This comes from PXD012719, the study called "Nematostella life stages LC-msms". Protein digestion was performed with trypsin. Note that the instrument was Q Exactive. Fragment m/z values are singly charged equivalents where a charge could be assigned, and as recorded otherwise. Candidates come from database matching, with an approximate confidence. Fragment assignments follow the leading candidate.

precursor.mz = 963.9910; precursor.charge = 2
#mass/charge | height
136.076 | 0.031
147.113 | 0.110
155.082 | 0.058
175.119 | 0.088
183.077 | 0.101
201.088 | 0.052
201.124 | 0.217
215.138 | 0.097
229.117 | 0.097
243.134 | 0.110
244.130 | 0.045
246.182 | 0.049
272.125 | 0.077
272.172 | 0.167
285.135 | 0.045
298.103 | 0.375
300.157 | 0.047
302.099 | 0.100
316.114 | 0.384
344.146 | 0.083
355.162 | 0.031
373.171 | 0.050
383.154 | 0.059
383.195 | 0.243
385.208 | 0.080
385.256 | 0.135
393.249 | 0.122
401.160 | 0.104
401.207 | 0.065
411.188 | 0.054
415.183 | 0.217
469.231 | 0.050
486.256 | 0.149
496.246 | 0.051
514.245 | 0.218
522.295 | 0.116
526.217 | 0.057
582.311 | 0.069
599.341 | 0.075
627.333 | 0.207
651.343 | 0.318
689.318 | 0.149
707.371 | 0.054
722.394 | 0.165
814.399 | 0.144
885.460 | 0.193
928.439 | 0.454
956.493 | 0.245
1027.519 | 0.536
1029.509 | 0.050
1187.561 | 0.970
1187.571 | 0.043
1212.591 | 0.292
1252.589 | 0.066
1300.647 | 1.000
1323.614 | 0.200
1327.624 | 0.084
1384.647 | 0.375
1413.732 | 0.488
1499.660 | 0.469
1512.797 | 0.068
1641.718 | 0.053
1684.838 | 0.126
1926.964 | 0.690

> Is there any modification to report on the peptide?
Yes. To be listed: carbamidomethylation on C8.

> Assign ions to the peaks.
y(1) +R (175.119), y(2) +P (272.172), y(3) +L (385.256), y(6) +AHE (722.394), y(7) +Y (885.460), y(8) +A (956.493), y(10) +C[Carbamidomethyl]A (1187.561), y(11) +I (1300.647), y(12) +I (1413.732), y(12)²⁺ (707.371), y(13) +V (1512.797), y(15) +GD (1684.838), b(2) +LE (243.134), b(3) +G (300.157), b(4) +D (415.183), b(6) +VI (627.333), b(11)-H2O (1187.571), a(2) (215.138), a(6) (599.341), precursor (1926.964), internal GDV (272.125), internal EGD (302.099), internal GDVI (385.208), Y immonium (136.076)

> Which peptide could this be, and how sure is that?
LEGDVIIC[Carbamidomethyl]AAYAHELPR (very high, 99%)

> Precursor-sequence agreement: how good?
The calculated m/z is 963.9907, so the error is +0.3 ppm.

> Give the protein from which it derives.
Large ribosomal subunit protein uL18 (NEMVEDRAFT_v1g236834, A7S1I9), residues 69 to 85.

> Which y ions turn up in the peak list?
y1, y2, y3, y6, y7, y8, y10, y11, y12, y13 and y15.

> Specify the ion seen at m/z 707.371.
m/z 707.371 corresponds to y(12)²⁺, i.e. the last 12 residues (IICAAYAHELPR), charge 2+.